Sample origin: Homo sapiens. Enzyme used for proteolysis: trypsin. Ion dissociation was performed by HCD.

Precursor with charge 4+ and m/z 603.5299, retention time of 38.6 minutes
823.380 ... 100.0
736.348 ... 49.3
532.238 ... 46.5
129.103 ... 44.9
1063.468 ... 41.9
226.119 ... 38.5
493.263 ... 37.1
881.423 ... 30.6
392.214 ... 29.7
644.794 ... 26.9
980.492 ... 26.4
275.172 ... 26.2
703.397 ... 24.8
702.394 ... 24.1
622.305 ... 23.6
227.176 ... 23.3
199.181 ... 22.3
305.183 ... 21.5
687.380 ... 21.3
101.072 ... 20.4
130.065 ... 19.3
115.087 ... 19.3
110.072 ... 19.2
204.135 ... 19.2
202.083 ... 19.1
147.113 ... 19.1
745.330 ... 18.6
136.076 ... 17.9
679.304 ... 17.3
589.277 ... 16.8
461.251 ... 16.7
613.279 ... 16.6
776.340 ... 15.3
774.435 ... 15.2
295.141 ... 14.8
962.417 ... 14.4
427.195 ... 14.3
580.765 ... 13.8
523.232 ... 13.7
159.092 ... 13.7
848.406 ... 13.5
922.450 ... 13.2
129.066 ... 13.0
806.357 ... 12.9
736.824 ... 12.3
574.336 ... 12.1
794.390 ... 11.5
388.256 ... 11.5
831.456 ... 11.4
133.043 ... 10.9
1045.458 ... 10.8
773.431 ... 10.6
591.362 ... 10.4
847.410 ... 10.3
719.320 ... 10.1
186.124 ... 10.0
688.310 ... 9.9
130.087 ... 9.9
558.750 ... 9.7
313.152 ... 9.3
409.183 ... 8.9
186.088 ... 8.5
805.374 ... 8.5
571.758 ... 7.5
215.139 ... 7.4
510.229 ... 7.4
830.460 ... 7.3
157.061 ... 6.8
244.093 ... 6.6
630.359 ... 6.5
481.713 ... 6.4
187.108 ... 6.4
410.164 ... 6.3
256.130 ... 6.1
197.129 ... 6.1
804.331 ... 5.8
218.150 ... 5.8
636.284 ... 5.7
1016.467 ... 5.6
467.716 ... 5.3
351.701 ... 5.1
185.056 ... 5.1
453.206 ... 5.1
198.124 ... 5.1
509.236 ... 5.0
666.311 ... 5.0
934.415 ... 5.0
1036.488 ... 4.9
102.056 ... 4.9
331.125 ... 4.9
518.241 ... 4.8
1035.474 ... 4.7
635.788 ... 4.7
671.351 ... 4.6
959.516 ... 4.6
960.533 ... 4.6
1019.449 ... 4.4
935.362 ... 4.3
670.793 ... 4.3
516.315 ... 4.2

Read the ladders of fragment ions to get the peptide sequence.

Given a precursor m/z of 603.5299 and a charge of 4+, the neutral mass equals 2410.090 Da.

The y series goes from the C-terminus, and its starting value is water plus a proton (19.018):
y1 147.113: +128.095 = K
y2 204.135: +57.022 = G
y3 305.183: +101.048 = T
y4 392.214: +87.031 = S
y5 493.263: +101.049 = T
y6 622.305: +129.042 = E
y7 736.348: +114.043 = N
y8 823.380: +87.032 = S
y9 922.450: +99.070 = V
y10 1036.488: +114.038 = N
Whole peptide (MH+) minus the last y ion: 1374.61 = a stretch that the mass alone does not identify

The b series is read from the N-terminus and starts from a proton (1.007):
b? 613.279: +612.272 = a stretch that the mass alone does not identify
b? 776.340: +163.061 = Y
b? 962.417: +186.077 = W
b? 1063.468: +101.051 = T

Across the two ladders, b 1063.468 to the complement of y 1036.488: 312.15 = a stretch that the mass alone does not identify

Partial sequence: (612.272 Da)YWT(312.15 Da)NVSNETSTGK.

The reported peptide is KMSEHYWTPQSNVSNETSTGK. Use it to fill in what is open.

The gap of 612.272 is KMSEH, calculated 612.269.
The gap of 312.15 is PQS, calculated 312.143.
The peptide's calculated mass is 2410.086 Da.

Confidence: 99%
Peaks accounted for: 101.07 Q immonium, 102.06 E immonium, 110.07 H immonium, 129.10 y1-H2O, 130.09 y1-NH3, 136.08 Y immonium, 147.11 y1, 159.09 W immonium, 186.12 y2-H2O, 187.11 y2-NH3, 198.12 internal-PQ-CO, 202.08 internal-SN, 204.14 y2, 226.12 internal-PQ, 244.09 internal-NE, 295.14 internal-PQS-H2O, 305.18 y3, 313.15 internal-PQS, 331.13 internal-SNE, 392.21 y4, 427.20 internal-PQSN, 481.71 b7^2, 493.26 y5, 523.23 b8-H2O^2, 532.24 b8^2, 571.76 b9-H2O^2, 580.77 b9^2, 613.28 b5, 622.31 y6, 635.79 b10-H2O^2, 636.28 b10-NH3^2, 644.79 b10^2, 666.31 y13-NH3^2, 679.30 b11-H2O^2, 688.31 b11^2, 719.32 y7-NH3, 736.35 y7, 736.82 b12-NH3^2, 745.33 b12^2, 776.34 b6, 805.37 y8-H2O, 806.36 y8-NH3, 823.38 y8, 922.45 y9, 962.42 b7, 1035.47 a8, 1036.49 y10, 1045.46 b8-H2O, 1063.47 b8